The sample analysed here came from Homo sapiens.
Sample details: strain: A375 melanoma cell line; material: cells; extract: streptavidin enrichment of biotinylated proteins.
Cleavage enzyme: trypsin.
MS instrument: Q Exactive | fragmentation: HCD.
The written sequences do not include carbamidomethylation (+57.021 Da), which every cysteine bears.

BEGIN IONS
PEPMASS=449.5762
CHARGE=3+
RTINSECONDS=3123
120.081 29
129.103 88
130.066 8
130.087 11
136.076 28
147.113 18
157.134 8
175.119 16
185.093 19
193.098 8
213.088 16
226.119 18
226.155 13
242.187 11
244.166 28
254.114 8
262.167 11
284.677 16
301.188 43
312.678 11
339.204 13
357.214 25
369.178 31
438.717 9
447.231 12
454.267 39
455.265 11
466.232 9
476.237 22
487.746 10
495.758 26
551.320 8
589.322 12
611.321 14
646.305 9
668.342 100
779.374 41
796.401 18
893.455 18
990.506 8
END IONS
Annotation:
y_1+: 147.113
y_2+: 244.166
y_3+: 301.188
y_5+: 611.321
y_6+: 668.342
y_7+: 796.401
y_8+: 893.455
y_8++: 447.231
y_9+: 990.506
y_9++: 495.758
b_2+: 242.187
b_3+: 357.214
b_4+: 454.267
b_5+: 551.320
y_1-H2O+: 129.103
y_1-NH3+: 130.087
y_2-H2O+: 226.155
y_7-NH3+: 779.374
y_8-NH3++: 438.717
b_3-H2O+: 339.204
internal-DP-CO: 185.093
internal-DP: 213.088
internal-PQ: 226.119
imm(F): 120.081
imm(Y): 136.076
Interpretation: LKDPPQGYFGPK (firm)
PTMs: none; Mass error: +2.8 ppm; Matched intensity: 78%; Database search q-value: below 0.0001; Taxon: Homo sapiens; Measured neutral mass: 1345.707 Da; Order not shown by the fragments: L1-K2, Y8-F9